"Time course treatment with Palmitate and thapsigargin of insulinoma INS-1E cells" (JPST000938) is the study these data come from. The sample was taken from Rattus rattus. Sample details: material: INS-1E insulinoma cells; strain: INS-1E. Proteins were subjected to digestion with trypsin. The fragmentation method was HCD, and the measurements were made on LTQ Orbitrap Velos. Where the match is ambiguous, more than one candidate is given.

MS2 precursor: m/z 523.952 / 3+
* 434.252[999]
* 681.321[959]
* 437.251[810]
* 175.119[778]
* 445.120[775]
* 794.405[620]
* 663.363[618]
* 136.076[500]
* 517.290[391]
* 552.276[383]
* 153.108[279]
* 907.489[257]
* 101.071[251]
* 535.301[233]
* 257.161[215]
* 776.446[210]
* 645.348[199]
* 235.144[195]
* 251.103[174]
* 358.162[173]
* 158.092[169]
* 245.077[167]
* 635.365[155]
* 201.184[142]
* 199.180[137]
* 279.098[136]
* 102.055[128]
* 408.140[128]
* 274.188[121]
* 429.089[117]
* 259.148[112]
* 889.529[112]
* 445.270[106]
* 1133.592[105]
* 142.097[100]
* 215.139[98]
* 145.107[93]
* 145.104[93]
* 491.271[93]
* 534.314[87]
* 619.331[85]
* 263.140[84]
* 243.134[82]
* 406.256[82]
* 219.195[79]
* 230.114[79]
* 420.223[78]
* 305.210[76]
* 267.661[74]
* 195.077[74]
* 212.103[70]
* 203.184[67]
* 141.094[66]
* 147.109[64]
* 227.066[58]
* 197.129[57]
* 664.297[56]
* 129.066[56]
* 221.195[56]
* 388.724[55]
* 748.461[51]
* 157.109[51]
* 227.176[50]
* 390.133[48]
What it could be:
  (itraq8)-ETQLLEDYVR (secure)
Modified residues: an iTRAQ 8-plex tag on the N-terminus
Elemental formula: C62[13C]7H112N17[15N]O23
Theoretical neutral mass: 1568.8353 Da
Intensity explained: 79%
Bonds covered: 9 of 9
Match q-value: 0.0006
Neutral mass: 1568.834 Da
Annotated peaks: 101.071 (Imm-Q) | 102.055 (Imm-E) | 136.076 (Imm-Y) | 157.109 (y1-H2O) | 158.092 (y1-NH3) | 175.119 (y1) | 199.180 (internal LL-CO) | 212.103 (internal TQ-H2O) | 215.139 (internal LE-CO) | 227.066 (internal ED-H2O) | 227.176 (internal LL) | 230.114 (internal TQ) | 235.144 (internal YV-CO) | 243.134 (internal LE) | 245.077 (internal ED) | 251.103 (internal DY-CO) | 257.161 (y2-NH3) | 263.140 (internal YV) | 274.188 (y2) | 279.098 (internal DY) | 305.210 (intact tag) | 358.162 (internal LED) | 390.133 (internal EDY-H2O) | 406.256 (a1) | 408.140 (internal EDY) | 420.223 (y3-NH3) | 434.252 (b1) | 437.251 (y3) | 517.290 (b2-H2O) | 535.301 (b2) | 552.276 (y4) | 635.365 (a3) | 645.348 (b3-H2O) | 663.363 (b3) | 664.297 (y5-NH3) | 681.321 (y5) | 748.461 (a4) | 776.446 (b4) | 794.405 (y6) | 889.529 (b5) | 907.489 (y7) | 1133.592 (b7)